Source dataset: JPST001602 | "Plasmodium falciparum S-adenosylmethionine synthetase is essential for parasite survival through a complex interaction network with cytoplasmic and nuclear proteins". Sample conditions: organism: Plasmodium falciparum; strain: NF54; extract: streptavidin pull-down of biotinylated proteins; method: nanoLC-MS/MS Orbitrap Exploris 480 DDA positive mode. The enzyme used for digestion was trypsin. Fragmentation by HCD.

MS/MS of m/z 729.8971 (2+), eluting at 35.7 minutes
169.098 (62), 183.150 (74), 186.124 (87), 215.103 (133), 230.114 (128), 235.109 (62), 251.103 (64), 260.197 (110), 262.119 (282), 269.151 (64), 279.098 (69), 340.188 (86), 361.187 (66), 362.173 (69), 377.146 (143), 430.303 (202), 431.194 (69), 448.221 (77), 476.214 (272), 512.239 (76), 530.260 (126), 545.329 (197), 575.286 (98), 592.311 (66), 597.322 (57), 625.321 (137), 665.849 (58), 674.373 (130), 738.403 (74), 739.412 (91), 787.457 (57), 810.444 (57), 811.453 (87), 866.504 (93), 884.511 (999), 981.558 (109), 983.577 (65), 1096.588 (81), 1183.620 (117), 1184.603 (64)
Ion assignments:
m/z 260.20: y2 +IK
m/z 430.30: y4 +GI
m/z 545.33: y5 +N[Deamidated]
m/z 674.37: y6 +E
m/z 787.46: y7 +I
m/z 884.51: y8 +P
m/z 983.58: y9 +V
m/z 215.10: b2 +VD
m/z 362.17: b3 +F
m/z 476.21: b4 +N
m/z 575.29: b5 +V
m/z 866.50: y8-H2O
m/z 448.22: a4
m/z 262.12: int. FN
m/z 340.19: int. PIE
m/z 361.19: int. FNV
m/z 377.15: int. DFN
m/z 512.24: int. PIEN[Deamidated]G
m/z 625.32: int. PIEN[Deamidated]GI
Peptide candidates:
  VDFNVPIEN[Deamidated]GIIK: 0.99
Chemical formula: C67H107N15O21; Precursor error: +2.1 ppm; Explained intensity: 66%; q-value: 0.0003; Measured neutral mass: 1457.780 Da; Order not shown by the fragments: V1-D2, G10-I11, I12-K13